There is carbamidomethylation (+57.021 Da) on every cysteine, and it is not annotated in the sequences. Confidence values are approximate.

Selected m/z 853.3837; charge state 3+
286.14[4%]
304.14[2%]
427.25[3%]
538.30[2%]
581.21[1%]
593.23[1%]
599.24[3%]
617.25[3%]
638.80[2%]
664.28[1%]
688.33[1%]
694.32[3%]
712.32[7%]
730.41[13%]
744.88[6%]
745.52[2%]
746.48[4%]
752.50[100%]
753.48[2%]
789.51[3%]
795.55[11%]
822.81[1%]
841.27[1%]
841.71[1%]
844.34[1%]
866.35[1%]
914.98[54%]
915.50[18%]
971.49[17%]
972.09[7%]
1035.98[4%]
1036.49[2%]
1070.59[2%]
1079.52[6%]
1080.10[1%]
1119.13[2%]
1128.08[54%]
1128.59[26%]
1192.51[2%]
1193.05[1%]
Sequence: SSEPSELPSGVIVHNDDMATGMER
Certainty: near certain
Modified residues: none
Share of listed intensity explained: 75%
Backbone bonds with an ion: 7 of 23
Protein: Uncharacterized protein (AB1Y20_018303, A0AB34JRV2)
Residues: 29-52
Precursor neutral mass: 2557.129 Da
Ion assignments: 599.24 (b6-H2O), 617.25 (b6), 638.80 (y11 2+), 712.32 (b7-H2O), 730.41 (b7), 744.88 (y13 2+), 752.50 (y21 3+), 795.55 (y7 or y22 3+), 914.98 (y17 2+), 971.49 (b10 or y18 2+), 1035.98 (y19 2+), 1070.59 (b11), 1079.52 (y20 2+), 1128.08 (y21 2+ or b22 2+)

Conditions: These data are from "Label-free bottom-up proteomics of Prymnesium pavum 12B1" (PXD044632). In terms of species, the sample is from Prymnesium parvum. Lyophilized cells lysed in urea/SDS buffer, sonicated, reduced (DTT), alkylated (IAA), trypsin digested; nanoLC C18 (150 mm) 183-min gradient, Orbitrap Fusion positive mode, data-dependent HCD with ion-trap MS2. Conditions of this sample: strain: 12B1; material: lyophilized cell pellet; extract: tryptic peptides (urea/SDS lysate). Protease for the digest: trypsin. Spectra were recorded on Orbitrap Fusion using CID fragmentation. Low-resolution MS/MS; allow 0.5 m/z on fragment masses.